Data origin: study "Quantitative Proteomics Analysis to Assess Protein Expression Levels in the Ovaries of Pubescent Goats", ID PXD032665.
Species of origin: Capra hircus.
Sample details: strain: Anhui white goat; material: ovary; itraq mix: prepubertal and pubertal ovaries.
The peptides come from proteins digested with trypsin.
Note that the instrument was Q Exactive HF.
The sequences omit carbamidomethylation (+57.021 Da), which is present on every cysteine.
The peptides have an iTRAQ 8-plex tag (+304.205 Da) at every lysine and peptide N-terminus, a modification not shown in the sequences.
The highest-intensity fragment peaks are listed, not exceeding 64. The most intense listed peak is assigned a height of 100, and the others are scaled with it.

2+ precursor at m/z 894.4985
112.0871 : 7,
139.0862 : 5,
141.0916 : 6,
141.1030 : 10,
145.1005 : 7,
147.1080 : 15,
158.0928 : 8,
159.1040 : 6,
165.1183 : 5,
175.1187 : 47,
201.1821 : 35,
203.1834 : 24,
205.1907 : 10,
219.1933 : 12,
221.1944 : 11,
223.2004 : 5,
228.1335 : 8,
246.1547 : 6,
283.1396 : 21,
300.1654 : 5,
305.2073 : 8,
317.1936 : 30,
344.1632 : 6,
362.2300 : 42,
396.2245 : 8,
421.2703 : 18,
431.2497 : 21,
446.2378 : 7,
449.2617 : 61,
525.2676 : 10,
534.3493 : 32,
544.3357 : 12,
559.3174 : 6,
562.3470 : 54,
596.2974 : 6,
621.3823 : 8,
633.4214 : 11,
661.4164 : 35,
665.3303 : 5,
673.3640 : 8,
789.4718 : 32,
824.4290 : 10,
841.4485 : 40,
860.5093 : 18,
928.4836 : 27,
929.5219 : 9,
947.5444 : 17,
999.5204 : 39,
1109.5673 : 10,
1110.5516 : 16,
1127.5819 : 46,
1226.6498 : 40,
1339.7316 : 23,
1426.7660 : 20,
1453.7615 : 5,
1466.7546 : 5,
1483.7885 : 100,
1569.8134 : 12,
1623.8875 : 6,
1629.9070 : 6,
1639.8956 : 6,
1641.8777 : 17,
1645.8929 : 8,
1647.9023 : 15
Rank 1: GSLVQASPANLEAAR (99%)
Mods: only the fixed ones | Formula: C69[13C]7H130N23[15N]O25 | Error: -1.1 ppm | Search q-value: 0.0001
Annotated peaks: [(112.0871, "immonium R-NH3"), (158.0928, "y1-NH3"), (175.1187, "y1"), (228.1335, "internal-VQ"), (246.1547, "y2"), (283.1396, "internal-PAN"), (300.1654, "y3-NH3"), (317.1936, "y3"), (362.2300, "b1"), (396.2245, "internal-PANL"), (421.2703, "a2"), (431.2497, "b2-H2O"), (446.2378, "y4"), (449.2617, "b2"), (525.2676, "internal-PANLE"), (534.3493, "a3"), (544.3357, "b3-H2O"), (559.3174, "y5"), (562.3470, "b3"), (633.4214, "a4"), (661.4164, "b4"), (673.3640, "y6"), (789.4718, "b5"), (824.4290, "y8-NH3"), (841.4485, "y8"), (860.5093, "b6"), (928.4836, "y9"), (929.5219, "b7-H2O"), (947.5444, "b7"), (999.5204, "y10"), (1109.5673, "y11-H2O"), (1110.5516, "y11-NH3"), (1127.5819, "y11"), (1226.6498, "y12"), (1339.7316, "y13"), (1426.7660, "y14")]